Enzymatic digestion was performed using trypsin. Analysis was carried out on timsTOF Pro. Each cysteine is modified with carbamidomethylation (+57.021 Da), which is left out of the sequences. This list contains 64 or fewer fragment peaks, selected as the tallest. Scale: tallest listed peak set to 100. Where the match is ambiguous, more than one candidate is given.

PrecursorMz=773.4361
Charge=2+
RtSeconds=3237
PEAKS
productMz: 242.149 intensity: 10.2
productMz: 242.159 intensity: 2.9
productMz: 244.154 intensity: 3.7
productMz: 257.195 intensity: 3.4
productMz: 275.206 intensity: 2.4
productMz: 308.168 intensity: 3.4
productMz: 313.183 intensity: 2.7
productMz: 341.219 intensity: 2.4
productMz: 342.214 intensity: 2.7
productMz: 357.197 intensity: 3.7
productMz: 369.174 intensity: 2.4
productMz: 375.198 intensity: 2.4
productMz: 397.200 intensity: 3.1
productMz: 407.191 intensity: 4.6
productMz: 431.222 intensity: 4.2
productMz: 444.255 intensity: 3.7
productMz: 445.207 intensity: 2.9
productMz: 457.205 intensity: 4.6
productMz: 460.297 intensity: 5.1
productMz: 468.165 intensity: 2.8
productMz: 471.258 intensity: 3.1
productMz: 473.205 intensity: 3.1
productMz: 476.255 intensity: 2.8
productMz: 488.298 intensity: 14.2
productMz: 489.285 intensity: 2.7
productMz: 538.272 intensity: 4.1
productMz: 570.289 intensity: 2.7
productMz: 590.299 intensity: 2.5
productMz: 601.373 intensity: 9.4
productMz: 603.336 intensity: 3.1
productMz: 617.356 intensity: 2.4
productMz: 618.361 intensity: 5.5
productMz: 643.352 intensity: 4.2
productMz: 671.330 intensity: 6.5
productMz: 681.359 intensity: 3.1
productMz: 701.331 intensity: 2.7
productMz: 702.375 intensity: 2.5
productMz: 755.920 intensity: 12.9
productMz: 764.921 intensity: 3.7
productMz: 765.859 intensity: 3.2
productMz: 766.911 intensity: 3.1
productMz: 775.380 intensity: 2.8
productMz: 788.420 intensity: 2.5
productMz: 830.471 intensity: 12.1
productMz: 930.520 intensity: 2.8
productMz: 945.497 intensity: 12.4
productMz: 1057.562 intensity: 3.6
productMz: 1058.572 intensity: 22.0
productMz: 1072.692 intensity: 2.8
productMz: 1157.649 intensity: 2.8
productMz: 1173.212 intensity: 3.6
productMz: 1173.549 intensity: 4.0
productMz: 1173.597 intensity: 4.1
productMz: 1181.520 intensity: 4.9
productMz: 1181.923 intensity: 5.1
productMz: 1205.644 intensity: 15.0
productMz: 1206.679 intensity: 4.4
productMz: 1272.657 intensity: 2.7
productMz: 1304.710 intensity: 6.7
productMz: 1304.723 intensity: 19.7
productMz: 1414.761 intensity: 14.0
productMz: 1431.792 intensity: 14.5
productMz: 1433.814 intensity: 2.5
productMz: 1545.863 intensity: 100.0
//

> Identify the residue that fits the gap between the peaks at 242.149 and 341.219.
The match is valine (V): gap 99.070, residue mass 99.068.

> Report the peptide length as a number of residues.
13 residues long.

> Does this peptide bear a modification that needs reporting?
No, nothing to report.

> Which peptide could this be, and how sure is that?
IQVFIDNVQVDKK
Reliability: 99%

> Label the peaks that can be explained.
* 242.15 = b2
* 257.20 = y2-H2O
* 275.21 = y2
* 341.22 = b3
* 457.21 = int(DNVQ)
* 471.26 = b4-NH3
* 601.37 = b5
* 603.34 = y10^2
* 617.36 = y5
* 764.92 = p-NH3^2
* 830.47 = y7
* 945.50 = y8
* 1057.56 = b9
* 1058.57 = y9
* 1205.64 = y10
* 1304.72 = y11
* 1414.76 = y12-H2O
* 1545.86 = p

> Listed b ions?
b2, b3, b5 and b9.

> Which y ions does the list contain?
y2, y5, y7, y8, y9, y10 and y11.

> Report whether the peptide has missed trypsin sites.
1, namely after K12.

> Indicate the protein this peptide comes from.
Uncharacterized protein (Fjoh_0998, A5FL81), residues 30 to 42.